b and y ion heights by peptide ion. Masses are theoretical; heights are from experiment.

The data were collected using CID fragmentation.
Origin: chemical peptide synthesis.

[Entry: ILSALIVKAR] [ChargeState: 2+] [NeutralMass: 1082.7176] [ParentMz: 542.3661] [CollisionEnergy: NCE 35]
# mz,RelativeIntensity (%),label
175.119,5,y1
227.175,12,b2
246.156,6,y2
314.207,4,b3
350.247,4,y6 2+
374.251,13,y3
385.245,14,b4
429.282,100,y8 2+
455.310,2,b9 2+
473.319,29,y4
485.824,24,y9 2+
498.329,17,b5
586.404,36,y5
611.413,6,b6
699.488,21,y6
710.481,5,b7
770.525,14,y7
838.576,2,b8
857.557,75,y8
909.613,5,b9
970.641,2,y9
END

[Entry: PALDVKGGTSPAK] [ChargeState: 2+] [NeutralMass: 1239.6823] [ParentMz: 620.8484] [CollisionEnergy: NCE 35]
# mz,RelativeIntensity (%),label
218.150,3,y2
282.181,15,b3
309.166,1,y7 2+
312.689,3,b6 2+
315.203,45,y3
341.200,1,b7 2+
369.711,1,b8 2+
373.214,4,y8 2+
397.208,75,b4
402.235,13,y4
420.235,1,b9 2+
422.748,23,y9 2+
480.261,7,y10 2+
496.277,40,b5
503.282,8,y5
512.277,3,b11 2+
536.803,91,y11 2+
547.796,6,b12 2+
560.304,16,y6
572.322,53,y12 2+
617.325,1,y7
624.372,2,b6
681.393,7,b7
738.414,3,b8
745.420,100,y8
839.462,8,b9
844.489,68,y9
926.494,30,b10
959.516,53,y10
1023.547,1,b11
1072.600,25,y11
1094.584,16,b12
1143.637,7,y12
END

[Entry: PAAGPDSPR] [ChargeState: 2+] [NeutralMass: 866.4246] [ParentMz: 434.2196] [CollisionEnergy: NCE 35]
# mz,RelativeIntensity (%),label
169.097,28,b2
175.119,7,y1
237.619,2,y4 2+
240.134,22,b3
272.172,8,y2
286.145,7,y5 2+
297.156,20,b4
314.656,5,y6 2+
350.175,6,y7 2+
359.204,39,y3
394.208,8,b5
474.231,4,y4
509.235,39,b6
571.283,39,y5
596.267,3,b7
628.305,50,y6
693.320,2,b8
699.342,100,y7
770.379,18,y8
END

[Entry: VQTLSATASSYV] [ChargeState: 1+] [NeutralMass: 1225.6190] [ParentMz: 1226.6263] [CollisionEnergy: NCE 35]
# mz,RelativeIntensity (%),label
442.266,3,b4
526.251,4,y5
529.298,2,b5
600.335,7,b6
627.298,9,y6
698.336,8,y7
701.383,12,b7
772.420,30,b8
785.368,11,y8
859.452,17,b9
898.452,6,y9
946.484,23,b10
999.499,9,y10
1109.547,100,b11
1127.558,3,y11
END

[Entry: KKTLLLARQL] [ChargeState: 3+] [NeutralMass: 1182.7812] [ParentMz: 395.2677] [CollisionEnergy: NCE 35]
# mz,RelativeIntensity (%),label
129.102,2,b2 2+
132.102,2,y1
179.626,1,b3 2+
208.634,1,y3 2+
236.168,1,b4 2+
244.153,6,y4 2+
257.197,1,b2
260.160,1,y2
292.710,22,b5 2+
300.695,49,y5 2+
349.252,42,b6 2+
357.237,4,y6 2+
384.771,6,b7 2+
413.779,1,y7 2+
416.262,18,y3
462.821,2,b8 2+
464.303,1,y8 2+
471.329,7,b4
487.299,100,y4
526.851,11,b9 2+
528.350,8,y9 2+
584.413,20,b5
600.383,49,y5
697.497,2,b6
713.467,1,y6
826.551,1,y7
924.635,1,b8
927.599,1,y8
END

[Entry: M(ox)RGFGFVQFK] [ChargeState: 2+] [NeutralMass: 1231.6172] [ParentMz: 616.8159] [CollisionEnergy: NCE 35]
# mz,RelativeIntensity (%),label
283.131,1,b5 2+
294.181,37,y2
304.144,4,b2
356.665,9,b6 2+
361.165,3,b3
363.203,1,y6 2+
406.200,18,b7 2+
422.240,12,y3
465.248,2,y8 2+
470.229,26,b8 2+
508.234,9,b4
521.308,17,y4
543.763,12,b9 2+
565.255,6,b5
668.377,3,y5
712.324,38,b6
725.398,9,y6
811.392,54,b7
872.466,4,y7
929.488,18,y8
939.451,100,b8
1085.589,2,y9
1086.519,39,b9
END

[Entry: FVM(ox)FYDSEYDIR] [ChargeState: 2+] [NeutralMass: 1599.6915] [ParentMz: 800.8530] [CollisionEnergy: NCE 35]
# mz,RelativeIntensity (%),label
247.144,3,b2
288.203,17,y2
391.688,1,y6 2+
394.180,32,b3
403.230,9,y3
449.201,1,y7 2+
530.733,1,y8 2+
541.248,14,b4
566.293,24,y4
604.267,1,y9 2+
677.785,100,y10 2+
695.336,14,y5
704.311,32,b5
727.319,7,y11 2+
782.368,45,y6
819.338,17,b6
897.395,80,y7
906.370,6,b7
1035.413,12,b8
1060.458,61,y8
1198.476,10,b9
1207.527,80,y9
1313.503,15,b10
1354.562,24,y10
1426.587,10,b11
1453.630,1,y11
END

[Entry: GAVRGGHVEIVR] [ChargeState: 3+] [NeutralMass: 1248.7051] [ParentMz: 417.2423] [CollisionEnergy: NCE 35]
# mz,RelativeIntensity (%),label
129.066,1,b2
175.119,8,y1
192.621,1,b4 2+
194.139,1,y3 2+
221.132,1,b5 2+
228.134,1,b3
249.643,1,b6 2+
258.661,1,y4 2+
274.187,7,y2
308.195,12,y5 2+
318.172,96,b7 2+
367.706,38,b8 2+
376.724,4,y6 2+
384.235,2,b4
387.271,43,y3
432.228,23,b9 2+
433.746,4,y8 2+
441.257,1,b5
488.770,12,b10 2+
498.278,15,b6
511.796,3,y9 2+
516.314,100,y4
538.304,3,b11 2+
561.331,22,y10 2+
596.849,1,y11 2+
615.382,44,y5
635.337,60,b7
734.406,1,b8
752.441,1,y6
809.463,1,y7
863.448,1,b9
866.484,1,y8
976.532,1,b10
END

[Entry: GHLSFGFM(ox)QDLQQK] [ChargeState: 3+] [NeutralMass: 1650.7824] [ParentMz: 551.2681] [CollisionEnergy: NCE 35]
# mz,RelativeIntensity (%),label
195.088,3,b2
198.106,1,b4 2+
202.119,1,y3 2+
275.171,19,y2
300.150,1,b6 2+
308.172,4,b3
316.174,1,y5 2+
373.685,12,b7 2+
380.203,10,y6 2+
395.204,5,b4
403.230,27,y3
447.202,78,b8 2+
453.721,100,y7 2+
511.232,55,b9 2+
516.314,37,y4
527.255,16,y8 2+
542.272,28,b5
555.766,1,y9 2+
568.745,32,b10 2+
599.294,17,b6
625.287,38,b11 2+
629.300,5,y10 2+
631.341,49,y5
672.816,6,y11 2+
689.316,66,b12 2+
729.358,8,y12 2+
746.362,79,b7
753.346,50,b13 2+
759.400,78,y6
893.397,13,b8
906.435,10,y7
1021.456,1,b9
1053.503,1,y8
1110.525,1,y9
1136.483,1,b10
1249.567,1,b11
1377.626,1,b12
END

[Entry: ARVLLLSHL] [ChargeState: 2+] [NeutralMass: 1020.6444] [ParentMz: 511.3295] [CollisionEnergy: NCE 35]
# mz,RelativeIntensity (%),label
220.653,1,b4 2+
228.146,3,b2
235.142,1,y4 2+
269.161,25,y2
277.195,1,b5 2+
327.214,2,b3
348.226,1,y6 2+
356.193,26,y3
440.298,7,b4
445.782,100,b8 2+
469.277,9,y4
475.811,2,y8 2+
553.382,14,b5
582.361,5,y5
666.466,52,b6
695.445,2,y6
753.498,74,b7
794.513,6,y7
890.557,6,b8
END